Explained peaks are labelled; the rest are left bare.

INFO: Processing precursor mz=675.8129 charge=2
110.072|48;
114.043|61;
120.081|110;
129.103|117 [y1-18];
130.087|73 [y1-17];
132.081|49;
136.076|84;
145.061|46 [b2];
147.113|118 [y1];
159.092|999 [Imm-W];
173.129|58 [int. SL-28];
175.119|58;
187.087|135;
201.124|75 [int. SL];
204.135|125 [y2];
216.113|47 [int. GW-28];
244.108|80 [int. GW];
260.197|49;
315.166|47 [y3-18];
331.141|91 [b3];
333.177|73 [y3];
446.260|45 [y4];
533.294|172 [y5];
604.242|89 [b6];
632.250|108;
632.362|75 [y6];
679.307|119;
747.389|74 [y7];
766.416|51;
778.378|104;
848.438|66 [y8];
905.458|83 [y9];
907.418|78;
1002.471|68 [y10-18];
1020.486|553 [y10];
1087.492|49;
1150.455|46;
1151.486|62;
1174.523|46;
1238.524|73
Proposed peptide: SGWN[+0.9840]GTDVSLEGK (99%)
Mods: deamidation on N4; Error: +1.0 ppm; Share of listed intensity explained: 70%; Protein's organism: Homo sapiens; Residues the ladder does not order: S1-G2

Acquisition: Source organism: Homo sapiens. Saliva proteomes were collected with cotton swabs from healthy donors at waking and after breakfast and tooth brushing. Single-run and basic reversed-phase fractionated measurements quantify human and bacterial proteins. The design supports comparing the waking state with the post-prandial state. Fragmentation type: HCD.